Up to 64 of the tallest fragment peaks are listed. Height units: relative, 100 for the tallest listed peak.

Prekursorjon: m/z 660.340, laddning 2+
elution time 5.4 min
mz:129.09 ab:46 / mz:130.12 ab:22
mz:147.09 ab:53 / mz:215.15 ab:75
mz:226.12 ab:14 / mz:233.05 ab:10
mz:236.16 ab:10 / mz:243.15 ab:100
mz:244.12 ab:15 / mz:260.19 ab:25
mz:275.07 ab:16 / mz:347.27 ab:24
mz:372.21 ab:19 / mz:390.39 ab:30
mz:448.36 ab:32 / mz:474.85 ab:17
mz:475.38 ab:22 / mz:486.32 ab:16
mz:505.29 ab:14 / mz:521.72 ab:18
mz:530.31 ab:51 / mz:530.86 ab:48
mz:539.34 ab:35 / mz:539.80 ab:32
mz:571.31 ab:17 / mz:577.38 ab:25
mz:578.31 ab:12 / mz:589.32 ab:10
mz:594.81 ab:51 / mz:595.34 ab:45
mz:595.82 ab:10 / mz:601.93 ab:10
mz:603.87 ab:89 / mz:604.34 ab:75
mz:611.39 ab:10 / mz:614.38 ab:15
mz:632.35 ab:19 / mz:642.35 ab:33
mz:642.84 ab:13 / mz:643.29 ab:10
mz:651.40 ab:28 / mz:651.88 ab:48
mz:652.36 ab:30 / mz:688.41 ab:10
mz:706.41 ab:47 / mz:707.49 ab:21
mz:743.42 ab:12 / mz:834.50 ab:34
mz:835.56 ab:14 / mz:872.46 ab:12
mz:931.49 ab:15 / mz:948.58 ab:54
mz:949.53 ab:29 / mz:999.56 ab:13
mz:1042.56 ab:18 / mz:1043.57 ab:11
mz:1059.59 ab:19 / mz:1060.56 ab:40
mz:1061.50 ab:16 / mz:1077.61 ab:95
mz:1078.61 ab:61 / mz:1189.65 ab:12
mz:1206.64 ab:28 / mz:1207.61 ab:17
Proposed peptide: IEENKEETSLK, 99%
Bond coverage: 10 of 10
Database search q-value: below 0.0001
Protein's organism: Nitrosopumilus maritimus
Measured neutral mass: 1318.665 Da
Identified fragments:
129.09,y1-H2O
147.09,y1
215.15,a2
243.15,b2
260.19,y2
347.27,y3
372.21,b3
448.36,y4
474.85,y8++
486.32,b4
539.34,y9++
577.38,y5
578.31,y5 M+1
603.87,y10++
614.38,b5
651.40,p-H2O++
688.41,y6-H2O
706.41,y6
707.49,y6 M+1
743.42,b6
834.50,y7
835.56,y7 M+1
872.46,b7
931.49,y8-NH3
948.58,y8
949.53,y8 M+1
1042.56,b9-H2O
1043.57,b9-H2O M+1
1059.59,y9-H2O
1060.56,b9
1061.50,b9 M+1
1077.61,y9
1078.61,y9 M+1
1189.65,y10-NH3
1206.64,y10
1207.61,y10 M+1

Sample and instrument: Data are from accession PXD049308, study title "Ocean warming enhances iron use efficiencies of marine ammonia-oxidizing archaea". The biological source of the sample is Nitrosopumilus maritimus SCM1. Recorded for this sample: strain: SCM1; material: whole cells; medium: trace metal clean medium with 1 mM ammonia. The protease here was trypsin. The mass spectrometer used for acquisition was Orbitrap Fusion. Fragment tolerance: 0.5 m/z.